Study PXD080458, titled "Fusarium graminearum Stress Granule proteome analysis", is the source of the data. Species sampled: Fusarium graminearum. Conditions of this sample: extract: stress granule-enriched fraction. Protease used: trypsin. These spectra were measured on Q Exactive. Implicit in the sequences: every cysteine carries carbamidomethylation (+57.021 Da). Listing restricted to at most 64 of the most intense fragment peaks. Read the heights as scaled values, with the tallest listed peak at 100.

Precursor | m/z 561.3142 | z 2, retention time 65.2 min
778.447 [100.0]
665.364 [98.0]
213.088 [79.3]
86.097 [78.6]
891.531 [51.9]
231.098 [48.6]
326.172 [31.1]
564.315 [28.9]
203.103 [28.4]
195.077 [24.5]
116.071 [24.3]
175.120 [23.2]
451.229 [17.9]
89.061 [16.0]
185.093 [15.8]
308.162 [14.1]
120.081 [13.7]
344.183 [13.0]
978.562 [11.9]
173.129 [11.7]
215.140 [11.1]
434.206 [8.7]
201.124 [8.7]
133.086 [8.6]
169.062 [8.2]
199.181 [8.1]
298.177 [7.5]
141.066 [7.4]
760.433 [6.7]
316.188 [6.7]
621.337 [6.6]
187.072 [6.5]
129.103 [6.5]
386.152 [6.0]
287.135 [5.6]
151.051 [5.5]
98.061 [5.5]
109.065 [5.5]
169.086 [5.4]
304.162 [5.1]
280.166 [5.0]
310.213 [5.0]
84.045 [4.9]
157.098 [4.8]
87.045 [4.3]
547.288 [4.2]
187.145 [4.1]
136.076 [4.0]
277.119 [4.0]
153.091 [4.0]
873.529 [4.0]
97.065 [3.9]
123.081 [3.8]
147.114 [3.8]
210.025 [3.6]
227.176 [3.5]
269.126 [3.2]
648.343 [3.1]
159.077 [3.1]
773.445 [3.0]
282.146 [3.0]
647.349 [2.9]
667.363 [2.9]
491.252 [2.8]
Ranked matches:
1) [+42.0106]-TSLLTLFER (90%)
Mass error: +0.9 ppm; Share of listed intensity explained: 78%; Bond coverage: 8 of 8; Protein: Signal recognition particle receptor subunit beta (FUG_LOCUS323919, A0A2H3FMB3); Measured neutral mass: 1120.614 Da
Fragment assignments: {"immonium E-H2O": 84.045, "immonium L/I": 86.097, "a1": 116.071, "immonium F": 120.081, "SL-CO internal": 173.129, "y1": 175.120, "LT-CO internal": 187.145, "LL-CO internal": 199.181, "SL internal": 201.124, "a2": 203.103, "b2-H2O": 213.088, "LT internal": 215.140, "LL internal": 227.176, "b2": 231.098, "FE internal": 277.119, "y2-NH3": 287.135, "y2": 304.162, "a3": 316.188, "b3-H2O": 326.172, "b3": 344.183, "y3-NH3": 434.206, "y3": 451.229, "TLFE internal": 491.252, "y4-NH3": 547.288, "y4": 564.315, "y5-H2O": 647.349, "y5-NH3": 648.343, "y5": 665.364, "y6-H2O": 760.433, "y6": 778.447, "y7-H2O": 873.529, "y7": 891.531, "y8": 978.562}